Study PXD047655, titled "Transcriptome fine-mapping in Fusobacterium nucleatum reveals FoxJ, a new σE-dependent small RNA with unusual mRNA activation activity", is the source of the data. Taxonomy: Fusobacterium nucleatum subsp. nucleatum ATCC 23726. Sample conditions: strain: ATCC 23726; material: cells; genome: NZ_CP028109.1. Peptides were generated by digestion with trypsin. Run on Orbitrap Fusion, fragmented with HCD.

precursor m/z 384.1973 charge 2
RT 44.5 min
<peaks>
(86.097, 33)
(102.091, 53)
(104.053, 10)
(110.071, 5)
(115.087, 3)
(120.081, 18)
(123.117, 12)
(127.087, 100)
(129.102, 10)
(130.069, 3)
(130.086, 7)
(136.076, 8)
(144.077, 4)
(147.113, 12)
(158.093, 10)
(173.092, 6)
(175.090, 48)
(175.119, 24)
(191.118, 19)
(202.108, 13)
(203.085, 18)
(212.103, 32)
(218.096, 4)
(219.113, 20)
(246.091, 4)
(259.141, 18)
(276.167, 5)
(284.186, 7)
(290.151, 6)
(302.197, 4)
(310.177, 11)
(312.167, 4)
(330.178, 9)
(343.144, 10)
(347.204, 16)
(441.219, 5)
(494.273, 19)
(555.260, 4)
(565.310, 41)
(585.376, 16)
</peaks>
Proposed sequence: AMAFATR
Estimated probability: 99%
PTMs: none | Elemental formula: C33H54N10O9S | Calculated monoisotopic mass: 766.3796 Da | Organism: Fusobacterium nucleatum | Observed mass: 766.380 Da
Identified fragments: imm. M (104.053) | imm. F (120.081) | y1-NH3 (158.093) | a2 (175.090) | y1 (175.119) | b2 (203.085) | y2-NH3 (259.141) | y2 (276.167) | internal-AFA (290.151) | y3-NH3 (330.178) | y3 (347.204) | y4 (494.273) | y5 (565.310)